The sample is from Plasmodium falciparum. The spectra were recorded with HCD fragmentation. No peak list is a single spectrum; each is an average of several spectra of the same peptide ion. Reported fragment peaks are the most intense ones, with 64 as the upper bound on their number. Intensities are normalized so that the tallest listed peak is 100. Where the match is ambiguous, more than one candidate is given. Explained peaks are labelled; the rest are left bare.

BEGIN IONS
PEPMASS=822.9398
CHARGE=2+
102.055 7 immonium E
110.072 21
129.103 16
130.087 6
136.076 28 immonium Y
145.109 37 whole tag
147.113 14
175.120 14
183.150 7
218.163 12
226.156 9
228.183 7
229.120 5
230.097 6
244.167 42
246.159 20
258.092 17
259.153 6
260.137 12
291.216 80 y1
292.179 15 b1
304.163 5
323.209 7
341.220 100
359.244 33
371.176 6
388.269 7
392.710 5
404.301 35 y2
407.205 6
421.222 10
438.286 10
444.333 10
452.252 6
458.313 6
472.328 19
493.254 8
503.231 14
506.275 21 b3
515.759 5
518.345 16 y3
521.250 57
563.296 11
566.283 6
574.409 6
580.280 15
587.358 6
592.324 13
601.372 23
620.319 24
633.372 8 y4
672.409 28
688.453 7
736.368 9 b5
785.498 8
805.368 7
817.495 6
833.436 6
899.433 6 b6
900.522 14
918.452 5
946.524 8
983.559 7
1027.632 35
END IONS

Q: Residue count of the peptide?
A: It has 11 residues.

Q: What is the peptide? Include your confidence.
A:
* [+144.1021]-FVDTEYIDNIK[+144.1021], 99%